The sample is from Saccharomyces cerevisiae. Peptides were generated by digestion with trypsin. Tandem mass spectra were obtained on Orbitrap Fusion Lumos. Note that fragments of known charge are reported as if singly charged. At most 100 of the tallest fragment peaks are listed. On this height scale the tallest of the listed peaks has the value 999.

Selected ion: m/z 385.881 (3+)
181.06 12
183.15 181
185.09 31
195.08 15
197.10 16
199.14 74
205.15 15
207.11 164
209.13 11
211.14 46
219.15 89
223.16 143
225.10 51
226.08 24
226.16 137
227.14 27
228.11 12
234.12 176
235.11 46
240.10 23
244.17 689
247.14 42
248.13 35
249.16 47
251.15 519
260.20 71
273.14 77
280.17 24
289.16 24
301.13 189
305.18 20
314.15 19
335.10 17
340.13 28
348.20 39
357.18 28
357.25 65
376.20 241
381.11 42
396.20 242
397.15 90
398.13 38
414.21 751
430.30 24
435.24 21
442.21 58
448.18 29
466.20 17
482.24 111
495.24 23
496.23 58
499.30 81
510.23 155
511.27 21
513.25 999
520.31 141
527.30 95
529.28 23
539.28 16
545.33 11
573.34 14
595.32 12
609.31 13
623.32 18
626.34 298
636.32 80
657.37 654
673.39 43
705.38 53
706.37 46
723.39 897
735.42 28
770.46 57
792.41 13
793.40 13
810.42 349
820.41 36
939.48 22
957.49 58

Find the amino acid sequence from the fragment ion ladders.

The precursor sits at m/z 385.881 with charge 3+, so the neutral mass is 1154.621 Da.

Beginning at water plus a proton (19.018), read the y ions from the C-terminus:
y2 289.16: +270.14 = perhaps N + R (order unknown)
y3 376.20: +87.04 = S
y4 513.25: +137.05 = H
y5 626.34: +113.09 = L/I
y6 723.39: +97.05 = P
y7 810.42: +87.03 = S
y8 957.49: +147.07 = F
Between the last y ion and the whole peptide (MH+): 198.14 = perhaps V + V

So far the sequence reads <198.14>FSPLHS<270.14>, with masses in place of the unread parts. L = Leu or Ile.

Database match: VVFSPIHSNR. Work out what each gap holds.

VV accounts for the 198.14 gap (calc. 198.137).
NR accounts for the 270.14 gap (calc. 270.144).
Total: 1154.620 Da calculated, 1154.621 Da from the precursor.

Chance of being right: 99%
Fragment assignments:
b2 199.14
y4-H2O^2 248.13
y2 289.16
internal PIH 348.20
y3 376.20
internal SPIH 435.24
y4-H2O 495.24
y4-NH3 496.23
y4 513.25
y5-NH3 609.31
y5 626.34
y6-H2O 705.38
y6-NH3 706.37
y6 723.39
y7-H2O 792.41
y7-NH3 793.40
y7 810.42
y8-H2O 939.48
y8 957.49